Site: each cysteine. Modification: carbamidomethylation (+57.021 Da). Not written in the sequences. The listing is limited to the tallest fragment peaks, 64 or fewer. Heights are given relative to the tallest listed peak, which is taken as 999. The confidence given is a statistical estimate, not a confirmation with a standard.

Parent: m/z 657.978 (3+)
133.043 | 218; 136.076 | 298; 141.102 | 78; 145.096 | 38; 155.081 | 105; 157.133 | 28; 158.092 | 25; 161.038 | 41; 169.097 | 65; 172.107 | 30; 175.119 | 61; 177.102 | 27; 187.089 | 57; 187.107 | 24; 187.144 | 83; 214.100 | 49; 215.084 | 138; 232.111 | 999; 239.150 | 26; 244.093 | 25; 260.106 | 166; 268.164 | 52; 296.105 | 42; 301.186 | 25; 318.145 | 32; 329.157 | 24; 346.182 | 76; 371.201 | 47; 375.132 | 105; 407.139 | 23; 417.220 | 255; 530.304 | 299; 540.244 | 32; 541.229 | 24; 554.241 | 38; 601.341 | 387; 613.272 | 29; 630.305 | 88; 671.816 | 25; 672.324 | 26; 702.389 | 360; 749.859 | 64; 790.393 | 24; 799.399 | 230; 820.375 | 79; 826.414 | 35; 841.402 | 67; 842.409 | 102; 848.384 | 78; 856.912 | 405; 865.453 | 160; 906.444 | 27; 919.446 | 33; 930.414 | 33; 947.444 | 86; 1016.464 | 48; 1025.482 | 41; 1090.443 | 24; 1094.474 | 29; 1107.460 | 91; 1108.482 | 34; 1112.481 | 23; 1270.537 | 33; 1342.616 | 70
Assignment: CVDVRPGYCYTALANGR (99%)
Molecular formula: C83H130N26O26S2
Cleavages seen: 13 of 16
Protein match: Fibrillin-1 (Fbn1, Q61554)
Species: Mus musculus
Measured neutral mass: 1970.912 Da
Stretches of unproven order: P6-Y8, N15-G16
Peak annotations:
133.043 | 218 (a1); 136.076 | 298 (immonium Y); 141.102 | 78 (n/a); 145.096 | 38 (n/a); 155.081 | 105 (internal PG); 157.133 | 28 (n/a); 158.092 | 25 (y1-NH3); 161.038 | 41 (n/a); 169.097 | 65 (n/a); 172.107 | 30 (n/a); 175.119 | 61 (y1); 177.102 | 27 (n/a); 187.089 | 57 (n/a); 187.107 | 24 (n/a); 187.144 | 83 (n/a); 214.100 | 49 (n/a); 215.084 | 138 (n/a); 232.111 | 999 (a2); 239.150 | 26 (n/a); 244.093 | 25 (n/a); 260.106 | 166 (b2); 268.164 | 52 (n/a); 296.105 | 42 (n/a); 301.186 | 25 (n/a); 318.145 | 32 (internal PGY); 329.157 | 24 (y3-NH3); 346.182 | 76 (y3); 371.201 | 47 (internal DVR); 375.132 | 105 (b3); 407.139 | 23 (n/a); 417.220 | 255 (y4); 530.304 | 299 (y5); 540.244 | 32 (n/a); 541.229 | 24 (n/a); 554.241 | 38 (b9++); 601.341 | 387 (y6); 613.272 | 29 (b5-NH3); 630.305 | 88 (b5); 671.816 | 25 (y12++); 672.324 | 26 (n/a); 702.389 | 360 (y7); 749.859 | 64 (y13++); 790.393 | 24 (y14-H2O++); 799.399 | 230 (y14++); 820.375 | 79 (n/a); 826.414 | 35 (n/a); 841.402 | 67 (n/a); 842.409 | 102 (n/a); 848.384 | 78 (n/a); 856.912 | 405 (y15++); 865.453 | 160 (y8); 906.444 | 27 (y16++); 919.446 | 33 (a8); 930.414 | 33 (b8-NH3); 947.444 | 86 (b8); 1016.464 | 48 (n/a); 1025.482 | 41 (y9); 1090.443 | 24 (b9-NH3); 1094.474 | 29 (n/a); 1107.460 | 91 (b9); 1108.482 | 34 (n/a); 1112.481 | 23 (n/a); 1270.537 | 33 (b10); 1342.616 | 70 (y12)

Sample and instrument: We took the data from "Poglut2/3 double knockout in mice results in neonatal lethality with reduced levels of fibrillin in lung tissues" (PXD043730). Sample source (organism): Mus musculus. Digest: trypsin. Fragment spectra were generated by HCD and measured on Q Exactive.